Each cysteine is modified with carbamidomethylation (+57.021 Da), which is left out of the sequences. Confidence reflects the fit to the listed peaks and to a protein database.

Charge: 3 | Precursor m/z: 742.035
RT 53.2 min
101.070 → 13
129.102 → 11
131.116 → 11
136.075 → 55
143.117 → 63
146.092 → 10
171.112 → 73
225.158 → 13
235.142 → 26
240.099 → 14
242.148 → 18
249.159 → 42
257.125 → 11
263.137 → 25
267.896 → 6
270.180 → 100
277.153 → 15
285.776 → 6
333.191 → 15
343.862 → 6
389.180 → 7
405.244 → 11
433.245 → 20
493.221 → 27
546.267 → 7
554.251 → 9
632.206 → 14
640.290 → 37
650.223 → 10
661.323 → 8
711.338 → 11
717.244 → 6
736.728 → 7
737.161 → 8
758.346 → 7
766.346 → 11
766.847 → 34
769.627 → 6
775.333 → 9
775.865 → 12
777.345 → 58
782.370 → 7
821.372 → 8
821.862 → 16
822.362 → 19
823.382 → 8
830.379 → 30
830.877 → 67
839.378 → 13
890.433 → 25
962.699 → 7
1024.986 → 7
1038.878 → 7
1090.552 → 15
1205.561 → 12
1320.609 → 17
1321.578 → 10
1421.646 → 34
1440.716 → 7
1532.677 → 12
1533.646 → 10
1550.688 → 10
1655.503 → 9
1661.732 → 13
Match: GLVYIQQTDDSLIHFCWK isolated at M+1 - probable
Calculated monoisotopic mass: 2222.0830 Da | Share of listed intensity explained: 74% | Bond coverage: 13 of 17 | From protein: Proteasomal ubiquitin receptor ADRM1 (ADRM1, Q16186) | Species: Homo sapiens | Precursor neutral mass: 2223.083 Da (M+1 peak) | Order not shown by the fragments: G1-L2, S11-L12, W17-K18
Interpreted peaks:
b3 270.180
b2 171.112
y13-NH3++ 830.877
a2 143.117
y5 777.345
immonium Y 136.075
internal YI-CO 249.159
y4 640.290
y12-NH3++ 766.847
y11 1421.646
y13-H2O++ 830.379
y3 493.221
internal VY-CO 235.142
y6 890.433
internal VY 263.137
b4 433.245
internal IQ 242.148
y10 1320.609
y2 333.191
internal YI 277.153
y8 1090.552
y13++ 839.378
immonium Q 101.070
y9 1205.561
y12-NH3 1532.677
y1-H2O 129.102
internal QQ 257.125
y12-H2O++ 766.346
y11++ 711.338
y5++ 389.180

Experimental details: Taxonomy: Homo sapiens. Enzyme used for proteolysis: trypsin. Precursors were fragmented using HCD.